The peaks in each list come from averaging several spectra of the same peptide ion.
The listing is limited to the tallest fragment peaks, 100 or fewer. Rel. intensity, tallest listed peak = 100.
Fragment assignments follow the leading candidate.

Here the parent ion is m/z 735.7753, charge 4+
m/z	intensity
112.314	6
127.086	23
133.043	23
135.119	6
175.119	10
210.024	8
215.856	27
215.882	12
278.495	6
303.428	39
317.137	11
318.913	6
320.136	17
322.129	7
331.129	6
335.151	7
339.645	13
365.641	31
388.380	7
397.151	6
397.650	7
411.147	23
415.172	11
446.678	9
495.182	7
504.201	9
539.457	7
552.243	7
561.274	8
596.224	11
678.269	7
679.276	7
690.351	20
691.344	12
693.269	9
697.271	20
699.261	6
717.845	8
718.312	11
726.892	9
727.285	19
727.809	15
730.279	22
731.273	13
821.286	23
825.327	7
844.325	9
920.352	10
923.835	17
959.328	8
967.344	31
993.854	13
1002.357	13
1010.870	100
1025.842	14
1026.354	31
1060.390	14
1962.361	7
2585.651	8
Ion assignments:
175.12 y1+ +R
335.15 y2+ +C(+57.02)
495.18 y3+ +C(+57.02)
596.22 y4+ +T
697.27 y5+ +T
825.33 y6+ +Q
923.84 y13++
967.34 y14++ +S
1010.87 y15++ +S
1060.39 y16++ +V
317.14 b2+ +C(+57.02)R
331.13 b5++ +PSC(+57.02)
821.29 b6+ +C(+57.02)
411.15 b6++
920.35 b7+ +V
504.20 b8++ +S
679.28 y5-H2O+
1002.36 y15-NH3++
322.13 b5-H2O++
133.04 a1+
731.27 p-H2O++++
Best candidate: C(+57.02)RPSC(+57.02)C(+57.02)VSSC(+57.02)C(+57.02)RPQC(+57.02)C(+57.02)QTTC(+57.02)C(+57.02)R (confidence 0.99)
PTMs: carbamidomethylation on C1, carbamidomethylation on C5, carbamidomethylation on C6, carbamidomethylation on C10, carbamidomethylation on C11, carbamidomethylation on C15, carbamidomethylation on C16, carbamidomethylation on C20 and carbamidomethylation on C21
Calculated mass: 2939.0723 Da
Residues whose order the peaks leave open: C1-R2, P3-C5, C10-C16

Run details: The sample material stems from Escherichia coli. Fragment ions were generated by HCD.